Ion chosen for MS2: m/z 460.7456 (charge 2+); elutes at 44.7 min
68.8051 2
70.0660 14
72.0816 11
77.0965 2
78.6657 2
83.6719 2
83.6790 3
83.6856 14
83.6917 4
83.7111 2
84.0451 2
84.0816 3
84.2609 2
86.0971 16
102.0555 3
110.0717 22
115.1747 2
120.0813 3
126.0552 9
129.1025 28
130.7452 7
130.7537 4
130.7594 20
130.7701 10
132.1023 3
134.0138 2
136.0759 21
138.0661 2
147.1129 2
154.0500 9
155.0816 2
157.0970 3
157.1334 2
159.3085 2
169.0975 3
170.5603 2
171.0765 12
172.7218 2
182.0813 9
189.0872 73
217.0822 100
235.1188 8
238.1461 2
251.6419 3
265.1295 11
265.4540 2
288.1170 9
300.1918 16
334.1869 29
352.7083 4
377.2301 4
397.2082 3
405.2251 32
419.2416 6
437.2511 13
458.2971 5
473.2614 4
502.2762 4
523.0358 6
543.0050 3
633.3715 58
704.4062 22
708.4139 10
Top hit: SEAPVHPAL
Estimated probability: 99%
Close rivals: none close
Modified residues: none
Chemical formula: C41H65N11O13
Mass error: +0.3 ppm
Protein: Platelet glycoprotein V (GP5, P40197)
Position in protein: 488-496
Neutral mass: 919.477 Da
Order taken from the database: S1-E2, P4-V5, P7-A8
Fragment ions: y1 +L (132.10), y3 +PA (300.19), y4 +H (437.25), y6 +PV (633.37), y7 +A (704.41), y7²⁺ (352.71), b2 +SE (217.08), b3 +A (288.12), y4-H2O (419.24), a2 (189.09), internal-AP (169.10), internal-HP (235.12), internal-PVH (334.19), internal-EAPV (397.21), internal-APVH (405.23), internal-PVHPA (502.28), Imm-P (70.07), Imm-V (72.08), Imm-E-H2O (84.05), Imm-L/I (86.10), Imm-E (102.06), Imm-H (110.07)

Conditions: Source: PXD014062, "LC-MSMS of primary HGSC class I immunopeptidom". The sample was obtained from Homo sapiens. Conditions of this sample: material: ovarian tumor tissue; clinical group: high-grade serous ovarian carcinoma; extract: MHC class I immunoprecipitated peptides (W6/32). The experiment did not involve protease digestion of the sample. What were the spectra measured on? Q Exactive HF.